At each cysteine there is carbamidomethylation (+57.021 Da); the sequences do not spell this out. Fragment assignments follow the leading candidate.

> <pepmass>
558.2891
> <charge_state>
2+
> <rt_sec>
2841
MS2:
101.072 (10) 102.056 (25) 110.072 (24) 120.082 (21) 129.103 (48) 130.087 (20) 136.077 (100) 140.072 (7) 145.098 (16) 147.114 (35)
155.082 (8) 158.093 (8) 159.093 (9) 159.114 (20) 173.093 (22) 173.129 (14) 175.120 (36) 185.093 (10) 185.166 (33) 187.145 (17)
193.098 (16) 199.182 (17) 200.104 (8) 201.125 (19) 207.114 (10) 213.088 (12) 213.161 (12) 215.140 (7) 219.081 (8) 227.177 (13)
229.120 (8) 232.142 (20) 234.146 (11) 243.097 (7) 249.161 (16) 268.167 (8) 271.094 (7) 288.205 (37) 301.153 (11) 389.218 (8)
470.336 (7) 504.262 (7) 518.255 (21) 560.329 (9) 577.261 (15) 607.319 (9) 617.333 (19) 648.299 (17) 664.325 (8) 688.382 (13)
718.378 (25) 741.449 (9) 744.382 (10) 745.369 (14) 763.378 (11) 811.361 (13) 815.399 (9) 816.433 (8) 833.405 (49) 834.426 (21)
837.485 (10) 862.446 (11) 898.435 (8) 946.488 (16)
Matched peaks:
| m/z | ion |
|---|---|
| 288.205 | y2 |
| 175.120 | y1 |
| 110.072 | imm. H |
| 120.082 | imm. F |
| 159.114 | a2 |
| 301.153 | b3 |
| 744.382 | y6 |
| 607.319 | y5 |
| 158.093 | y1-NH3 |
Leading candidate: SVNAHGFDIR, tentative
Measured neutral mass: 1114.564 Da

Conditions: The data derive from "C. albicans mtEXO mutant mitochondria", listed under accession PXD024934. In terms of species, the sample is from Candida albicans. Experimental condition: material: isolated mitochondria; extract: FASP trypsin digest. Protease: trypsin. The spectra come from LTQ Orbitrap Elite, and fragmentation was by HCD.